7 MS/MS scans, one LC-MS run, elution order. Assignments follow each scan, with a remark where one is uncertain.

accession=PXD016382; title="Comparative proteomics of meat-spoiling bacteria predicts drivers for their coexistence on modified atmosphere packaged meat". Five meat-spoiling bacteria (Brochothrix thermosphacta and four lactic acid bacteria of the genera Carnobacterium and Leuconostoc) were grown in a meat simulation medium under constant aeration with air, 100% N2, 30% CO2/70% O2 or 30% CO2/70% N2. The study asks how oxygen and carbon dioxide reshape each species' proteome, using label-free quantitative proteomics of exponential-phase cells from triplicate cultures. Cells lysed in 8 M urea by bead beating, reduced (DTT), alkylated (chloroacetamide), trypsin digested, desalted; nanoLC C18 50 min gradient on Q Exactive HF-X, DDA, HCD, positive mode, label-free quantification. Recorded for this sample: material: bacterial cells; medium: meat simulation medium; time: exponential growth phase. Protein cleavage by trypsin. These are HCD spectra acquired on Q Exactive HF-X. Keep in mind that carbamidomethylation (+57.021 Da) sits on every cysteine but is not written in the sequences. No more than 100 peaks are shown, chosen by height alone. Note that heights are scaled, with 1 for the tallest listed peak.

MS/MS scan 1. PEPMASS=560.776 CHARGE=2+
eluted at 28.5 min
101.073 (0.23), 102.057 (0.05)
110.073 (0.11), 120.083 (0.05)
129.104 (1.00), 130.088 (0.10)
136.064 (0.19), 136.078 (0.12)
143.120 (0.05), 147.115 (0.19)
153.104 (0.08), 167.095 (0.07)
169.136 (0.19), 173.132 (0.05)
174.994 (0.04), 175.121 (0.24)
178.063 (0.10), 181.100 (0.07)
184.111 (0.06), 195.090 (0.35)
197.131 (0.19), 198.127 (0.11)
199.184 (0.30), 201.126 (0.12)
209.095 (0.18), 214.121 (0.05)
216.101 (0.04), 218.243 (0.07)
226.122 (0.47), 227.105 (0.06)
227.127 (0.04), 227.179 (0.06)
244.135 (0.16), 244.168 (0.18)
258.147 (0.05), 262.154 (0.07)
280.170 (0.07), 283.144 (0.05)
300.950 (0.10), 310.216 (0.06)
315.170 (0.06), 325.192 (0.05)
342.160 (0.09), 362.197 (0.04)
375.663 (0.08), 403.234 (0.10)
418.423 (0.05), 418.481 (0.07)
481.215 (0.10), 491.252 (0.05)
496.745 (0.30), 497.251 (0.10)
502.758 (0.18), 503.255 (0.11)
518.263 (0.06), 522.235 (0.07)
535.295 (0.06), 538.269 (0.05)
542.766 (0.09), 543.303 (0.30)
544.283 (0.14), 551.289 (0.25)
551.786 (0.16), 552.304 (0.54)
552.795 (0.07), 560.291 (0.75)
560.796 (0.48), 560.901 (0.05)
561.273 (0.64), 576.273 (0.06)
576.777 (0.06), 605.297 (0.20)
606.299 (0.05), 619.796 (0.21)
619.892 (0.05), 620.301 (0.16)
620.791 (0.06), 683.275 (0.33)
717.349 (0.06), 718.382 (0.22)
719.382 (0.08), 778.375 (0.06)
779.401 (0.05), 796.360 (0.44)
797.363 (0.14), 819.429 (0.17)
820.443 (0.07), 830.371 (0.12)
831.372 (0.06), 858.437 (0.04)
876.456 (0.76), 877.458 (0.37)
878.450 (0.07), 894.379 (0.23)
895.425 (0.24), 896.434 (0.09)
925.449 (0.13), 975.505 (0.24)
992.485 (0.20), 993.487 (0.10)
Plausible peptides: no confident match

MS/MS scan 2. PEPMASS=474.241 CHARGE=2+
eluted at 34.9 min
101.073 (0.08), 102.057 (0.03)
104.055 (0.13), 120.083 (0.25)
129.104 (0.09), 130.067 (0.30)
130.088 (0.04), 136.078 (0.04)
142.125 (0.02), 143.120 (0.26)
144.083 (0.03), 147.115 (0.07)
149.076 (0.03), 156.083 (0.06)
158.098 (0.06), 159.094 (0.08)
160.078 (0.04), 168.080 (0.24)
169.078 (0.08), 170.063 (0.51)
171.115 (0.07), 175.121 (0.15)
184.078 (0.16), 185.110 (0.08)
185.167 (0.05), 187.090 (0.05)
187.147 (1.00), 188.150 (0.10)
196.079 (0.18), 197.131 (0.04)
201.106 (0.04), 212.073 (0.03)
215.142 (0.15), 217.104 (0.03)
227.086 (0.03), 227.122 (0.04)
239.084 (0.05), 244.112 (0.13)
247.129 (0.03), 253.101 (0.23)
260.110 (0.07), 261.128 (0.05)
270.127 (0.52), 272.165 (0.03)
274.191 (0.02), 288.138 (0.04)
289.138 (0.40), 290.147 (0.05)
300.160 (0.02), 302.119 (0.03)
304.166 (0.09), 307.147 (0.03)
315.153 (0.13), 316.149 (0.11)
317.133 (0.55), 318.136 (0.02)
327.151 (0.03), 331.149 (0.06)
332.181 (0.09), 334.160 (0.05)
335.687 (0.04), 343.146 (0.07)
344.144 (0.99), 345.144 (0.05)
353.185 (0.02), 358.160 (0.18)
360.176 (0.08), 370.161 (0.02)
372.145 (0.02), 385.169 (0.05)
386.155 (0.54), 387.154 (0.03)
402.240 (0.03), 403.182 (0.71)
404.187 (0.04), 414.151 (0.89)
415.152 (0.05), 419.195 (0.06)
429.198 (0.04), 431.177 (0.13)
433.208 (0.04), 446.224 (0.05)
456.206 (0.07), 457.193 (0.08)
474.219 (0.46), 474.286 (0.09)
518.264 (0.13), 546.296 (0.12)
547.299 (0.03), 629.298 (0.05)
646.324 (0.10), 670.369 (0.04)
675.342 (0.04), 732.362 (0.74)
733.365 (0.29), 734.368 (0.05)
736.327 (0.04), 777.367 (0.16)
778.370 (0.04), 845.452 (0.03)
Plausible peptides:
  GIMVQDER | 45%
  GIMQVDER | 15%
  another sequence or form | 40%
Ions assigned under the best match:
ion	m/z
imm Q	101.07
imm E	102.06
imm M	104.06
a2	143.12
b2	171.12
y1	175.12
y2	304.17
y5-NH3^2	315.15
y3	419.20
y5-NH3	629.30
y5	646.32
y6	777.37
y6 M+1	778.37

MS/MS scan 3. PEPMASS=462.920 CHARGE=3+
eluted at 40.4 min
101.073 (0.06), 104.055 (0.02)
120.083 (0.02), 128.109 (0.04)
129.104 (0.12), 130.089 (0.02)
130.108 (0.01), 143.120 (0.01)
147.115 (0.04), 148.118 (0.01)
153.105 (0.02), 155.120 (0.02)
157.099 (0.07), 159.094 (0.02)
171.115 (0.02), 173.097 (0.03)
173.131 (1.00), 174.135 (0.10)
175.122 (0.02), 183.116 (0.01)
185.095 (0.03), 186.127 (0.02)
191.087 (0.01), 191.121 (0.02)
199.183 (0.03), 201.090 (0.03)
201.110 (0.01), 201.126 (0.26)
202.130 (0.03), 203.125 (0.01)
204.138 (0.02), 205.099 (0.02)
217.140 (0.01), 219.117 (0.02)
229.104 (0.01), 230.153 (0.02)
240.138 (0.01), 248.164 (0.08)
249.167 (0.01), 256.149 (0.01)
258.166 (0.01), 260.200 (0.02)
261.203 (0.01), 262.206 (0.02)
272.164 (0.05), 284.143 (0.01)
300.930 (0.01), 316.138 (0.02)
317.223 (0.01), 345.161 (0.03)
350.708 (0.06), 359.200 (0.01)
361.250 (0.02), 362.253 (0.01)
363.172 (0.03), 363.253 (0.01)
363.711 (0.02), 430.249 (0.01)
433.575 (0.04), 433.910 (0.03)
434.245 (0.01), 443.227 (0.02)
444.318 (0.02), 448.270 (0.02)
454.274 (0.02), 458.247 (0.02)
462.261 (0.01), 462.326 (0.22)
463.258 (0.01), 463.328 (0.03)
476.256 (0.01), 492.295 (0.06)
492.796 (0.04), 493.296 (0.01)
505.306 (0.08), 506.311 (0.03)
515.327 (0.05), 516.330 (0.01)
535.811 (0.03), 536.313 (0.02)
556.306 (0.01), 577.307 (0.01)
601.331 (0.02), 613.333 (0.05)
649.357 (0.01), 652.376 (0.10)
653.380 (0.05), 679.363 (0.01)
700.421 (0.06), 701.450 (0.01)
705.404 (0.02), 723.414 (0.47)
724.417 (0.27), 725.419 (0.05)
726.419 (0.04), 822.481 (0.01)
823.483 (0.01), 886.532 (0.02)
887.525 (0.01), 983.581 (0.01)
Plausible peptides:
  SPMSPWGKPTLGK picked at isotope +1 | 90%
Mods: none | Chemical formula: C63H100N16O17S
Ions assigned:
ion	m/z
imm M	104.06
y1-H2O	129.10
y1-NH3	130.09
y1-H2O M+1	130.11
y1	147.12
y1 M+1	148.12
a2	157.10
imm W	159.09
b2	185.10
y2-H2O	186.13
y4-NH3^2	201.13
y2	204.14
y5^2	258.17
b3	316.14
y3	317.22
y12^3	433.58
y12^3 M+1	433.91
y12^3 M+2	434.25
y9^2	492.30
y9^2 M+1	492.80
y9^2 M+2	493.30
y5	515.33
y5 M+1	516.33
y10^2	535.81
y10^2 M+1	536.31
y11^2	601.33
y8	886.53
y9	983.58
Likely interfering peptide: TVAFGSITK, 2+, precursor 462.27. Ions: y2 248.16, b3 272.16, y3 361.25, b5 476.26, y5 505.31, y6 652.38, y7 723.41, y8 822.48

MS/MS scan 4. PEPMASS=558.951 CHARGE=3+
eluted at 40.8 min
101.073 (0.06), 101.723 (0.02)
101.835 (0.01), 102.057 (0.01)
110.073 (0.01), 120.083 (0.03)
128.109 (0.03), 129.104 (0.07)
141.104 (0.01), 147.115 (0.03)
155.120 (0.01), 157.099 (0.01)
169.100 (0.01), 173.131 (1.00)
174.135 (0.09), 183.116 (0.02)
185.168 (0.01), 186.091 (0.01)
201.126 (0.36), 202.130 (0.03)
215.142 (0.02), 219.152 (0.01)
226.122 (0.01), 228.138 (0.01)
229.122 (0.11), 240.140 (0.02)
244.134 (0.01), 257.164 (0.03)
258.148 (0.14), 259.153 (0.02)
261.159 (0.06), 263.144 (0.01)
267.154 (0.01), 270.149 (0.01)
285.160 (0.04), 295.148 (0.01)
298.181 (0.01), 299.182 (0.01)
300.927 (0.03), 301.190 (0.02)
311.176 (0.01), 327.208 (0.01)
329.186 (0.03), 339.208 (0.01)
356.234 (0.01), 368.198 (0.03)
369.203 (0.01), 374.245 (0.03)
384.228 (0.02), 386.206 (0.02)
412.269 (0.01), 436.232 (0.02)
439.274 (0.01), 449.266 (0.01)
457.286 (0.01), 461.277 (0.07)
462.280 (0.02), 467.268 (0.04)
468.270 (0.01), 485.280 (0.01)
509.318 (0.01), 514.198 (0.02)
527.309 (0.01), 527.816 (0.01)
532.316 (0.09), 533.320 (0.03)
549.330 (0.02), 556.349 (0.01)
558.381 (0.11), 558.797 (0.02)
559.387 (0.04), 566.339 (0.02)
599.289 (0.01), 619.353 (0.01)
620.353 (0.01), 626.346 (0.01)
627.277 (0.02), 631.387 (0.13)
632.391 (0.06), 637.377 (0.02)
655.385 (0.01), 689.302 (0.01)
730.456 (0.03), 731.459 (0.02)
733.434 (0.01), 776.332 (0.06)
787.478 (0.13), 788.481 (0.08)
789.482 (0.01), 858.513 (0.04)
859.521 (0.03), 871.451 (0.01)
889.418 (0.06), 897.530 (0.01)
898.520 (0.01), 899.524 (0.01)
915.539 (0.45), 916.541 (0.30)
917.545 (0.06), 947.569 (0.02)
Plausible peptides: unknown

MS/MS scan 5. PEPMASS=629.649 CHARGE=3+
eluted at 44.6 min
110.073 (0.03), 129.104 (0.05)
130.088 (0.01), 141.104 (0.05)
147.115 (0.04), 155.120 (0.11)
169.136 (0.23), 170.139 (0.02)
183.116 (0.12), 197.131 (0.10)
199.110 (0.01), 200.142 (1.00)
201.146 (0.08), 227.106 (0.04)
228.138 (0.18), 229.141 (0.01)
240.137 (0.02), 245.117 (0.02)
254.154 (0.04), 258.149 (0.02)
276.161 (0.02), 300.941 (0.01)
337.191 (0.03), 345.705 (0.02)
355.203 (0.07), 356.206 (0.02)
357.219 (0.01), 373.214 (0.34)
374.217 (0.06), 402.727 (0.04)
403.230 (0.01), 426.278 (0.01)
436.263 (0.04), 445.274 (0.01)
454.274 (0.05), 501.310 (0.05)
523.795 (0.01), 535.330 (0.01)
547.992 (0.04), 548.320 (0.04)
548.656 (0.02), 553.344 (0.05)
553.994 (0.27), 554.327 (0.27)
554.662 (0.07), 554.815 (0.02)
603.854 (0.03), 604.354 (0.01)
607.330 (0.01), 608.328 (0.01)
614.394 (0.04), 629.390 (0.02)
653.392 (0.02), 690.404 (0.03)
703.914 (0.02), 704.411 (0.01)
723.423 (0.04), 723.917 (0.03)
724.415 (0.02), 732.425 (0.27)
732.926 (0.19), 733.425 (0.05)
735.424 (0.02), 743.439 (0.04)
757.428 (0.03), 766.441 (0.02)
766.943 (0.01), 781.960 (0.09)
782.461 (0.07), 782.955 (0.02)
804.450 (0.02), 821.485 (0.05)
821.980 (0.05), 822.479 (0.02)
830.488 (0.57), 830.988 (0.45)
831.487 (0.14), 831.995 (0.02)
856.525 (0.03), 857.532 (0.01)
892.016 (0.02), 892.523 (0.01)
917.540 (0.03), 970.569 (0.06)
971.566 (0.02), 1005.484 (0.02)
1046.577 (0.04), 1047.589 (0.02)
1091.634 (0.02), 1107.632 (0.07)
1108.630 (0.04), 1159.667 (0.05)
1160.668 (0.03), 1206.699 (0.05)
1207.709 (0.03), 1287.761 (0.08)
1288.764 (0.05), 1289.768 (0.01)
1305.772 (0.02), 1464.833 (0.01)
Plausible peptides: unidentified

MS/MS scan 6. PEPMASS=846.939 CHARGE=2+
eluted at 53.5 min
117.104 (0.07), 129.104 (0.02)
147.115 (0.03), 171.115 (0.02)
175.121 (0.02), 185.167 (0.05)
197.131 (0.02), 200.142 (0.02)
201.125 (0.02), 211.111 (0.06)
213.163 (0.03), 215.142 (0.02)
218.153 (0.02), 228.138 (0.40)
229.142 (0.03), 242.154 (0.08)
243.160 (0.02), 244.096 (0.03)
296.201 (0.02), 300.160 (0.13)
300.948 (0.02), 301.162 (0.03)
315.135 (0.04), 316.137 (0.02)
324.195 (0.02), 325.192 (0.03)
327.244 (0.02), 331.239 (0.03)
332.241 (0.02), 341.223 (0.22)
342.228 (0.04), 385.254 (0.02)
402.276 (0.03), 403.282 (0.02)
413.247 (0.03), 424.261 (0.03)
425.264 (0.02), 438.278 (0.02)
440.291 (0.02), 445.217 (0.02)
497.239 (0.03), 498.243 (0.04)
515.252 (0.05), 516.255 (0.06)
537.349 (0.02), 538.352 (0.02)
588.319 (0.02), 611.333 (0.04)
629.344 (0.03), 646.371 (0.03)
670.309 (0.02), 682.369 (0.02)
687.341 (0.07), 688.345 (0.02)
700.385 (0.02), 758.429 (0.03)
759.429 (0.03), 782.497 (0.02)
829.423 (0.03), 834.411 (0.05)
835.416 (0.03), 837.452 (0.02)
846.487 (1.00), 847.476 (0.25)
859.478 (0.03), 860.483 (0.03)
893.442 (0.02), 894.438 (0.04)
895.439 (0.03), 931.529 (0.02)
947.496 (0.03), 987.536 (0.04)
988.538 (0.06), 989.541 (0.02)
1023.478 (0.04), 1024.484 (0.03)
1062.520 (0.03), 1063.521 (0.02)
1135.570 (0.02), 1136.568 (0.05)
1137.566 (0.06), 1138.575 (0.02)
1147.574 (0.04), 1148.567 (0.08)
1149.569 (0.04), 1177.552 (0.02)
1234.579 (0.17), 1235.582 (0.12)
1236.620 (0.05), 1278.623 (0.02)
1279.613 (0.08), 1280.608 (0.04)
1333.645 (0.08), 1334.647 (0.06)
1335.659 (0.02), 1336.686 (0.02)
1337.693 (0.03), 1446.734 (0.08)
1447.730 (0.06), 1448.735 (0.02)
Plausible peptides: no confident match

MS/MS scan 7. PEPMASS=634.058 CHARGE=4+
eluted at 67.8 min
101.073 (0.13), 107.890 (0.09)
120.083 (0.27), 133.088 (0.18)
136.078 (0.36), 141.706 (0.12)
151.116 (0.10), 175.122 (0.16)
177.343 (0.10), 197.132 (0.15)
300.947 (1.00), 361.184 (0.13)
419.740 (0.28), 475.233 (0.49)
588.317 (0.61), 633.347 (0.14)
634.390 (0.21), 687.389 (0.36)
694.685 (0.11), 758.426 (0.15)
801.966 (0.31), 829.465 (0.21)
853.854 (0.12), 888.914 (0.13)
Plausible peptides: unassigned